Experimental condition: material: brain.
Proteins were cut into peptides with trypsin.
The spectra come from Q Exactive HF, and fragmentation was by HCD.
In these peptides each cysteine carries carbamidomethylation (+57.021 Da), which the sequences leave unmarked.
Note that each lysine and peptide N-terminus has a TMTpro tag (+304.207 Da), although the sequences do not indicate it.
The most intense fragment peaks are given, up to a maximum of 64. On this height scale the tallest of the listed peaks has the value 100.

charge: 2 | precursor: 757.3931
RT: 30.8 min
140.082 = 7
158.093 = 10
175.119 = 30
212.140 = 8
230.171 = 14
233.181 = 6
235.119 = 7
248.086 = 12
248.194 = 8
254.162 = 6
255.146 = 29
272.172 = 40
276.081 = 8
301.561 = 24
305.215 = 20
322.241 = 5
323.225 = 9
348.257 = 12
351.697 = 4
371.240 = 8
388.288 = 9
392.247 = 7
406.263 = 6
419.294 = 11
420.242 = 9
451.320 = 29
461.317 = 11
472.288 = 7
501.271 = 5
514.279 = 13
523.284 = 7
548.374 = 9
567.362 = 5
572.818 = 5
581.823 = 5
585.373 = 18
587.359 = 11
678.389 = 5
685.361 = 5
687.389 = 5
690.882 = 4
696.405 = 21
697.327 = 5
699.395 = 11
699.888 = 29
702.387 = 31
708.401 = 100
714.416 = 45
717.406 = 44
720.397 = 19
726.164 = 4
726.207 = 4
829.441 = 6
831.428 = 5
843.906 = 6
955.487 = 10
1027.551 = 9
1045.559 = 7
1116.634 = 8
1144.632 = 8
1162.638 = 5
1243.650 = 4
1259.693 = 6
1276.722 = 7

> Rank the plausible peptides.
RGS(ph)DELTVPR
ID confidence: 99%
Could also be: none

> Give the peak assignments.
- y1, 175.119
- y2, 272.172
- y3, 371.240
- y4, 472.288
- y5, 585.373
- y6, 714.416
- y7, 829.441
- b1, 461.317
- y1-NH3, 158.093
- y2-H2O, 254.162
- y2-NH3, 255.146
- y5-H2O, 567.362
- y6-H2O, 696.405
- y9-H3PO4, 955.487
- b3-H3PO4, 587.359
- b4-H3PO4, 702.387
- b5-H3PO4, 831.428
- b7-H3PO4, 1045.559
- b7-H3PO4++, 523.284
- b8-H3PO4, 1144.632
- b8-H3PO4++, 572.818
- precursor-H3PO4++, 708.401
- tag ion, 305.215

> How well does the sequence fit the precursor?
Theoretical m/z 757.3884; mass error +6.2 ppm.

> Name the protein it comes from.
SRC kinase signaling inhibitor 1 (Srcin1, Q9QWI6), residues 1052 to 1061.